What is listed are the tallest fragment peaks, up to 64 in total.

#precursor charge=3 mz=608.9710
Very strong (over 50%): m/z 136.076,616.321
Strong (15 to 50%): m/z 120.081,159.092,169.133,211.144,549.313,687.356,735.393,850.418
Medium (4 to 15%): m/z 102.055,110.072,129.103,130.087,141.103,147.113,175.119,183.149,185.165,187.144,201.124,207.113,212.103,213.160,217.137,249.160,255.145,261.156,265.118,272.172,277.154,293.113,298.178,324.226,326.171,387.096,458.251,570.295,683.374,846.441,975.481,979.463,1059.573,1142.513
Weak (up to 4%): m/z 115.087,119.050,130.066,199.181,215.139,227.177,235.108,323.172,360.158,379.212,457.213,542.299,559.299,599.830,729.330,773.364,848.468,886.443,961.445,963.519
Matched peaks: y1 +R at 175.119; y2 +P at 272.172; y3 +W at 458.251; y4 +T at 559.299; y5 +G at 616.321; y6 +A at 687.356; y7 +Y at 850.418; y8 +E at 979.463; y9 +Y at 1142.513; b3 +LMD at 360.158; b4 +P at 457.213; b5 +L at 570.295; b6 +L at 683.374; b7 +Y at 846.441; b8 +E at 975.481; y2-NH3 at 255.145; y8-H2O at 961.445; a2 at 217.137; a5 at 542.299; internal-PL-CO at 183.149; internal-LL-CO at 199.181; internal-YA-CO at 207.113; internal-PL at 211.144; internal-LL at 227.177; internal-YA at 235.108; internal-LY-CO at 249.160; internal-YE-CO at 265.118; internal-LY at 277.154; internal-YE at 293.113; internal-PLL at 324.226; internal-DPL at 326.171; immonium E at 102.055; immonium Y at 136.076; immonium W at 159.092
Match: LMDPLLYEYAGTWPR
Estimated confidence: 0.99
Molecular formula: C86H125N19O23S
From protein: Vitellogenin 5 precursor (vtg5, A0A8M1N6R0)
Protein's organism: Danio rerio
Neutral mass: 1823.891 Da
Stretches of unproven order: L1-D3

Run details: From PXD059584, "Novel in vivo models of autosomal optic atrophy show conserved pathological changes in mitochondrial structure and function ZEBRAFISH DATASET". Sample from Danio rerio. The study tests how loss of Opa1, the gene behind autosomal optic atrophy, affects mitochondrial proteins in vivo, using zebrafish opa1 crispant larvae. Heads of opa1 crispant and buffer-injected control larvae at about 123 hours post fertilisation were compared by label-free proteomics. Experimental condition: material: larval heads. enzyme=trypsin. The instrument in this experiment was Q Exactive. Charge deconvolution was applied to those fragments whose charge was readable.